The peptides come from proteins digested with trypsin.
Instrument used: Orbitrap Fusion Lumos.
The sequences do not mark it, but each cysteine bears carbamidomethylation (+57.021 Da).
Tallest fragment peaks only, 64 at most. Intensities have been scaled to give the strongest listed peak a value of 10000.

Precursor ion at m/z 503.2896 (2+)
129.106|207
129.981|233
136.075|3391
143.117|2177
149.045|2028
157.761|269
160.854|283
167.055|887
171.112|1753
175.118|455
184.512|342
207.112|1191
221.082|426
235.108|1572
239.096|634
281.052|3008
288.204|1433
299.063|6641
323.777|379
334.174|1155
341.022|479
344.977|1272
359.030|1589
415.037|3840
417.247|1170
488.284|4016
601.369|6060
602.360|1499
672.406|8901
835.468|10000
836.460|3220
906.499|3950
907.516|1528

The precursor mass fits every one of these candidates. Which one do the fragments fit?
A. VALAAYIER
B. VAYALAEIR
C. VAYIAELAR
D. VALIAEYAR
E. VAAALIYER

Answer: B

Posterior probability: 0.99
Marked peaks: 175.118 = y1; 288.204 = y2; 417.247 = y3; 488.284 = y4; 601.369 = y5; 672.406 = y6; 835.468 = y7; 906.499 = y8; 171.112 = b2; 334.174 = b3; 143.117 = a2; 207.112 = int. AY-CO; 235.108 = int. AY; 136.075 = Y immonium